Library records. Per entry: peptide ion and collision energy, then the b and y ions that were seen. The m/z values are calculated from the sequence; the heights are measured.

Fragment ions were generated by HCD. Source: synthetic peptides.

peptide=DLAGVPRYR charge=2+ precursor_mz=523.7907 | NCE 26
175.119 <60> y1
229.118 <100> b2
296.172 <40> y4^2
300.155 <40> b3
338.182 <20> y2
345.706 <20> y5^2
357.177 <110> b4
374.217 <30> y6^2
409.735 <90> y7^2
456.245 <50> b5
466.277 <999> y8^2
591.336 <130> y4
709.399 <10> b7
747.426 <30> y6
818.463 <30> y7
872.462 <30> b8

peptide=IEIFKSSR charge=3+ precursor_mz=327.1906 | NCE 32
175.119 <839> y1
239.143 <40> y4^2
243.134 <140> b2
262.151 <100> y2
312.677 <170> y5^2
349.183 <869> y3
369.219 <40> y6^2
477.278 <829> y4
624.346 <999> y5
631.381 <50> b5

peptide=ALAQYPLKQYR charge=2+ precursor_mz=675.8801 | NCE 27
175.119 <50> y1
185.128 <250> b2
256.166 <110> b3
338.182 <50> y2
384.224 <150> b4
402.740 <40> y6^2
466.241 <70> y3
484.272 <120> y7^2
547.287 <110> b5
548.301 <150> y8^2
583.819 <549> y9^2
594.336 <60> y4
640.362 <110> y10^2
644.340 <10> b6
707.420 <40> y5
804.473 <999> y6
967.536 <410> y7
1013.578 <20> b9
1095.595 <120> y8
1166.632 <130> y9
1176.641 <20> b10

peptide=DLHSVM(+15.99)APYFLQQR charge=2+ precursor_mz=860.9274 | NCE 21
175.119 <50> y1
303.178 <60> y2
366.177 <430> b3
431.236 <90> y3
453.209 <210> b4
544.320 <80> y4
552.278 <220> b5
691.389 <60> y5
699.313 <280> b6
746.872 <999> y12^2
770.350 <420> b7
803.414 <430> y13^2
951.505 <559> y7
1022.542 <370> y8
1030.466 <50> b9
1169.577 <450> y9
1177.535 <60> b10
1268.646 <160> y10
1290.619 <50> b11
1355.678 <360> y11
1418.677 <30> b12
1546.736 <30> b13

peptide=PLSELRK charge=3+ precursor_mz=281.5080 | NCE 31
147.113 <130> y1
208.653 <80> y3^2
211.144 <110> b2
273.174 <20> y4^2
298.176 <70> b3
303.214 <170> y2
316.690 <180> y5^2
373.232 <40> y6^2
416.298 <589> y3
427.219 <20> b4
545.341 <330> y4
632.373 <999> y5

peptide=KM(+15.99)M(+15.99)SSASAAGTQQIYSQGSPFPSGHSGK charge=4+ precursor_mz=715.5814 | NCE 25
204.134 <45> y2
291.166 <79> y3
335.169 <225> y7^2
378.157 <90> b7^2
413.675 <225> b8^2
449.194 <326> b9^2
457.230 <382> y9^2
477.705 <191> b10^2
500.746 <101> y10^2
528.228 <168> b11^2
529.257 <112> y11^2
592.258 <101> b12^2
593.286 <146> y12^2
597.237 <101> b5
636.802 <236> y13^2
656.287 <225> b13^2
668.274 <258> b6
669.331 <853> y7
678.661 <56> y20^3
718.334 <707> y14^2
755.306 <213> b7
774.876 <415> y15^2
816.400 <112> y8
826.343 <584> b8
838.905 <584> y16^2
897.380 <337> b9
902.934 <303> y17^2
913.453 <932> y9
953.458 <303> y18^2
954.402 <67> b10
981.969 <999> y19^2
1000.485 <101> y10
1017.487 <427> y20^2
1053.006 <135> y21^2
1055.450 <90> b11
1057.506 <326> y11
1272.597 <101> y13
1435.660 <79> y14